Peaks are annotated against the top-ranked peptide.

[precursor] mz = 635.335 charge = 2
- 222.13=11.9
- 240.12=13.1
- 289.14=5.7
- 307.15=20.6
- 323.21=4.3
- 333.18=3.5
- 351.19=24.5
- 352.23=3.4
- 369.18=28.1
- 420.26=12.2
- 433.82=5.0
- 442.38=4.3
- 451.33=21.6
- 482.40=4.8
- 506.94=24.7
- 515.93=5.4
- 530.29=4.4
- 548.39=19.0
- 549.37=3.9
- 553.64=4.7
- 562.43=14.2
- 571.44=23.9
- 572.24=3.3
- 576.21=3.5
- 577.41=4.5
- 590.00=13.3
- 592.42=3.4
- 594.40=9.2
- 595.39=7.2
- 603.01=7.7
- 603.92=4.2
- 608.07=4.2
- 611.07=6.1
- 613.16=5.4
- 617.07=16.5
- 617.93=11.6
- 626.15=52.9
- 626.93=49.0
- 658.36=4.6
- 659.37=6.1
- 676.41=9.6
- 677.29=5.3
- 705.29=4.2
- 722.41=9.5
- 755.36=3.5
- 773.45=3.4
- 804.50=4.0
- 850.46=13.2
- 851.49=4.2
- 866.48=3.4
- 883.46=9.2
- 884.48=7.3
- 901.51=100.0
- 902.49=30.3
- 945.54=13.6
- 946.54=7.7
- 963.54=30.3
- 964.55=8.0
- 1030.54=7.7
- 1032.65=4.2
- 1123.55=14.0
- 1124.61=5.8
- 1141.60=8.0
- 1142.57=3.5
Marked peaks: 307.15 y2, 420.26 y3, 548.39 y4, 676.41 y5, 804.50 y6, 901.51 y7, 451.33 y7^2+, 1030.54 y8, 515.93 y8^2+, 240.12 b2, 369.18 b3, 594.40 b5, 722.41 b6, 850.46 b7, 963.54 b8, 1123.55 b9, 562.43 b9^2+, 289.14 y2-H2O, 530.29 y4-H2O, 658.36 y5-H2O, 659.37 y5-NH3, 883.46 y7-H2O, 506.94 y8-H2O^2+, 1141.60 y9-NH3, 222.13 b2-H2O, 351.19 b3-H2O, 576.21 b5-H2O, 577.41 b5-NH3, 705.29 b6-NH3, 945.54 b8-H2O, 626.15 parent-H2O^2+, 549.37 y4 isotope, 677.29 y5 isotope, 851.49 b7 isotope, 902.49 y7 isotope, 964.55 b8 isotope, 1124.61 b9 isotope, 1142.57 y9-NH3 isotope
Putative IDs:
* (-17.03)-QKEPQQKIC(+57.02)K (99%)
Chemical formula: C54H92N16O17S; Intensity explained: 73%; Bonds covered: 8 of 9; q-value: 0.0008; Order not fixed by the main ion series: Q1-K2

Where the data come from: Sample conditions: run type: standard; material: synthetic tryptic peptide pool. Fragmentation: CID; instrument: Orbitrap Fusion ETD. Fragment masses are of low resolution, good to about 0.5 m/z. Material: synthetic peptides.